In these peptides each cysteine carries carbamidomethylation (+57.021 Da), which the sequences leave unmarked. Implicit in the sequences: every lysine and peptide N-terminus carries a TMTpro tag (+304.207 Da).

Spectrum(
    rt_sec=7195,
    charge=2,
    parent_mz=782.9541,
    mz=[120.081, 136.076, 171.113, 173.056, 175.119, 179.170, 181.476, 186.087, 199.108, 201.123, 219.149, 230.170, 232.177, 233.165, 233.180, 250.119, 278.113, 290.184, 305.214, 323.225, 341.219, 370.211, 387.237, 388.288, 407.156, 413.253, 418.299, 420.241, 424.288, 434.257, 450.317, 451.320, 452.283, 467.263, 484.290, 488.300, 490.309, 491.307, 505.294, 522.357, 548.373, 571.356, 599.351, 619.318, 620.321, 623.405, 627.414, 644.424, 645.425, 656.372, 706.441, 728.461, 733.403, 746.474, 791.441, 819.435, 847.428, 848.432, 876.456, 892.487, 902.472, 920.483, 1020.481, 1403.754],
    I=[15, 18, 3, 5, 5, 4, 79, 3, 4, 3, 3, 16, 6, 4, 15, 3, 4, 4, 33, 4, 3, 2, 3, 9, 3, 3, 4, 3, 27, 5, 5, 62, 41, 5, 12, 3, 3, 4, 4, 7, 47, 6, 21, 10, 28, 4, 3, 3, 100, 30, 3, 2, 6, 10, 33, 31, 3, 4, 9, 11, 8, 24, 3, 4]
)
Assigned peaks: {"y3": 645.425, "y1": 451.320, "y2": 548.373, "b1": 452.283, "a4": 791.441, "cleaved tag": 305.214, "b4": 819.435, "b3": 656.372, "a1": 424.288, "b5": 920.483, "b2": 599.351, "imm. Y": 136.076, "imm. F": 120.081, "a5": 892.487, "y4": 746.474, "b5-H2O": 902.472, "a2": 571.356, "internal TP": 199.108, "internal TP-CO": 171.113, "y3-H2O": 627.414, "y4-H2O": 728.461}
Matches: {"FFGYTPPK": "99%"}
PTMs: only the fixed ones | Monoisotopic mass: 1563.8946 Da | Intensity explained: 63% | Bond coverage: 7 of 7 | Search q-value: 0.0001

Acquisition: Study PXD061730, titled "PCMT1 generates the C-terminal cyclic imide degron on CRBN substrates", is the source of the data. Organisms in this study: Homo sapiens and Mus musculus. The sample: run type: fraction series; material: hippocampus; tmt channels: wild type and Crbn knockout mice (4 each); fraction: 14. Protease for the digest: trypsin. MS/MS on Orbitrap Eclipse, fragmentation by HCD.